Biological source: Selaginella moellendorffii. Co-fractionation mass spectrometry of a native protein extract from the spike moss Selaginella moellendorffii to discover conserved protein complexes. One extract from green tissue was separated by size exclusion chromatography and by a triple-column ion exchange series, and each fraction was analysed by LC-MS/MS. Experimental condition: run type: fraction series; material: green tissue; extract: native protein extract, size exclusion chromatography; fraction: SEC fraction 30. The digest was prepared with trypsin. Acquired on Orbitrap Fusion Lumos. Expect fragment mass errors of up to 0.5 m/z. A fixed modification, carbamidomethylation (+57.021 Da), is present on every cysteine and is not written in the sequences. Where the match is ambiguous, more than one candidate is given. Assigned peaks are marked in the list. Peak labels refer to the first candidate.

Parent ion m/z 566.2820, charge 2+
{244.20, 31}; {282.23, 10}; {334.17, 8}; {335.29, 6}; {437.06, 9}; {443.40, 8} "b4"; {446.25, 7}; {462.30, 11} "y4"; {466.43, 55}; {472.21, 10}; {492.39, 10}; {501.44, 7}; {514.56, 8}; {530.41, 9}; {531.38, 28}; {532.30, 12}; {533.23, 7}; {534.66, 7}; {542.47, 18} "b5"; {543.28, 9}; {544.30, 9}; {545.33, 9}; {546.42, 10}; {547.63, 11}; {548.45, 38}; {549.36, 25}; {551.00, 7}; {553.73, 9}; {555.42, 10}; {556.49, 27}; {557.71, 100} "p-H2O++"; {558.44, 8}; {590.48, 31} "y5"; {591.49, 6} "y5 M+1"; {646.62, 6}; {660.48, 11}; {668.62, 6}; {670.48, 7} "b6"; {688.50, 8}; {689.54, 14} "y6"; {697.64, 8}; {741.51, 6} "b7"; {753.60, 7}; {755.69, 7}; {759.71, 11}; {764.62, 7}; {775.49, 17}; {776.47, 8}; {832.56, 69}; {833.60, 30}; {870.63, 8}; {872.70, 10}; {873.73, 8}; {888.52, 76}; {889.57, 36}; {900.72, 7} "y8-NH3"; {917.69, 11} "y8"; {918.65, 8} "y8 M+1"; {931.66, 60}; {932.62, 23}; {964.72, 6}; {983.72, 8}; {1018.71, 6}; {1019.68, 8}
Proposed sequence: VDDLVQASER
Reliability: 0.85
Not ruled out: another sequence or form 0.15
Molecular formula: C46H78N14O19; Theoretical neutral mass: 1130.5568 Da; Precursor mass error: -6.5 ppm; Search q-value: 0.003; Source protein: Glycolipid transfer protein domain-containing protein (SELMODRAFT_175120, D8RRI2); Organism: Selaginella moellendorffii; Measured neutral mass: 1130.549 Da; Order taken from the database: V1-D2, D3-L4, S8-R10